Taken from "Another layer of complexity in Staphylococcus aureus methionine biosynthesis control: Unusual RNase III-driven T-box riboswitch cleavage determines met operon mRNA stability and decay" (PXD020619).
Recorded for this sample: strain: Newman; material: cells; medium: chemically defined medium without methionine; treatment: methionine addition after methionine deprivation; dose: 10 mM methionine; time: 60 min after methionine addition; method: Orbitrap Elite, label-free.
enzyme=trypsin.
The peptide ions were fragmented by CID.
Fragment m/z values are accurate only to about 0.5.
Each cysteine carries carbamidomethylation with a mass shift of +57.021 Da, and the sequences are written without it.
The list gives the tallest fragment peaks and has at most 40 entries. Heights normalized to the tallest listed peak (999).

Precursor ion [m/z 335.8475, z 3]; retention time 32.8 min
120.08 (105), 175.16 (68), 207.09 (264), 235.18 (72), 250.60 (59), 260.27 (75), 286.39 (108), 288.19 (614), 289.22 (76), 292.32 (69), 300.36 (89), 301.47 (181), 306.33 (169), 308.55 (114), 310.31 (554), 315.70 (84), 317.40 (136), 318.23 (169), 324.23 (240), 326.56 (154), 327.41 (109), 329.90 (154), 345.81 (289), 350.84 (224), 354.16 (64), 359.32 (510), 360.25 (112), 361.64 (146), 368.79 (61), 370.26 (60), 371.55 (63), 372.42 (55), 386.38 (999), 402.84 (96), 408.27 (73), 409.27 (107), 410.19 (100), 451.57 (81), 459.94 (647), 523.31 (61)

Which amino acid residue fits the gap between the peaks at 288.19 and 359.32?
The two peaks differ by 71.13; this matches alanine (A), residue mass 71.04.

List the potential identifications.
1) SFHQFAIR, probability 99%

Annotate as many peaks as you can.
- imm. F, 120.08
- y1, 175.16
- a2, 207.09
- b2, 235.18
- b4(2+), 250.60
- y2, 288.19
- b5(2+), 324.23
- parent-H2O(3+), 329.90
- b6-H2O(2+), 350.84
- b3-H2O, 354.16
- y3, 359.32
- y3 iso1, 360.25
- y6(2+), 386.38
- y7(2+), 459.94